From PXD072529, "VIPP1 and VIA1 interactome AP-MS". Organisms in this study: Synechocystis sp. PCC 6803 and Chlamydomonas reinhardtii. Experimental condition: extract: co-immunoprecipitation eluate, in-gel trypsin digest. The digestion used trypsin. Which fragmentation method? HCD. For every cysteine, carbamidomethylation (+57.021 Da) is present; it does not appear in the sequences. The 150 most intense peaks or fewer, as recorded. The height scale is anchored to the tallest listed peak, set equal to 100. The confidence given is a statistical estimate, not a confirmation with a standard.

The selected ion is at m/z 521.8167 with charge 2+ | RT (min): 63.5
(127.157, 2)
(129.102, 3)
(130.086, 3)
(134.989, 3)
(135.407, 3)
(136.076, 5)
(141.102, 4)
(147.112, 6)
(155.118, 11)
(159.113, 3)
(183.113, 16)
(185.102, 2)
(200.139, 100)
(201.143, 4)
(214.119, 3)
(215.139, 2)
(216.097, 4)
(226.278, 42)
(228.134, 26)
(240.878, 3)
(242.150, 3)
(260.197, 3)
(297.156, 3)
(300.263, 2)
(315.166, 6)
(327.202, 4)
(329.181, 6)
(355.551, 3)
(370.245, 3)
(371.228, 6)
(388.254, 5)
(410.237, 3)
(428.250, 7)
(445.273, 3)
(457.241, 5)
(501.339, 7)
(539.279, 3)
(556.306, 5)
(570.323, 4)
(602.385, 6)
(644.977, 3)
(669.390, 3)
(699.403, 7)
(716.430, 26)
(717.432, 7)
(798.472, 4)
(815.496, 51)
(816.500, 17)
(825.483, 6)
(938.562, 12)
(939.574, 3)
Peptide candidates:
1) NIVNTLQIK | confident, 99%
Chemical formula: C46H83N13O14; Calculated monoisotopic mass: 1041.6182 Da; Share of listed intensity explained: 70%; Backbone bonds with an ion: 7 of 8; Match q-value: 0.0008
Annotated peaks: 129.102 [y1-H2O], 130.086 [y1-NH3], 147.112 [y1], 200.139 [a2], 201.143 [a2 isotope], 214.119 [VN internal], 215.139 [TL internal], 216.097 [NT internal], 228.134 [b2], 242.150 [LQ internal], 260.197 [y2], 297.156 [VNT-H2O internal], 315.166 [VNT internal], 327.202 [b3], 329.181 [NTL internal], 370.245 [y3-H2O], 371.228 [y3-NH3], 388.254 [y3], 428.250 [IVNT internal], 457.241 [NTLQ internal], 501.339 [y4], 602.385 [y5], 699.403 [y6-NH3], 716.430 [y6], 717.432 [y6 isotope], 798.472 [y7-NH3], 815.496 [y7], 816.500 [y7 isotope]